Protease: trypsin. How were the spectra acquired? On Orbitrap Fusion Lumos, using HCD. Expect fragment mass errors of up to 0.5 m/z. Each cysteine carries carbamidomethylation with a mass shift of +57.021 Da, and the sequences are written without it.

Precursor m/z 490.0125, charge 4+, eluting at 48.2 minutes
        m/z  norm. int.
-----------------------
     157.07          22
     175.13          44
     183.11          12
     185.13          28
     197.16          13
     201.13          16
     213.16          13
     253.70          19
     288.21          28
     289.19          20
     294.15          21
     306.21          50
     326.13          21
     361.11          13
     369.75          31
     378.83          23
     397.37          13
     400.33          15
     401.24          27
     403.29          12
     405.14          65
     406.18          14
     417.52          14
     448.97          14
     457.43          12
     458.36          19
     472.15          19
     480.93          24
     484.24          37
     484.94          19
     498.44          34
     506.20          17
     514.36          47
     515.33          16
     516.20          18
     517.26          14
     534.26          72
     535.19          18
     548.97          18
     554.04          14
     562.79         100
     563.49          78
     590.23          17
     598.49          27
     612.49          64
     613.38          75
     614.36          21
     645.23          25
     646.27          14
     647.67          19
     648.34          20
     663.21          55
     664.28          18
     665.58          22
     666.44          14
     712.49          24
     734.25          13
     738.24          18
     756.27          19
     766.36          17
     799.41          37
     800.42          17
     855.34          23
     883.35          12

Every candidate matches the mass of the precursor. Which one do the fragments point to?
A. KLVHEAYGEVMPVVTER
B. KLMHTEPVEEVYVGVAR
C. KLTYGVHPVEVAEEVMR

C - KLTYGVHPVEVAEEVMR.

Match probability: 0.99
Assignments:
157.07: y1-H2O+
175.13: y1+
253.70: b4++
306.21: y2+
400.33: b7++
405.14: y3+
406.18: y3+ isotope
448.97: b8++
498.44: b9++
506.20: b4+
534.26: y4+
535.19: y4+ isotope
562.79: b10++
612.49: b11++
648.34: y11++ or b12++
663.21: y5+
664.28: y5+ isotope
712.49: b13++
734.25: y6+
799.41: b7+
800.42: b7+ isotope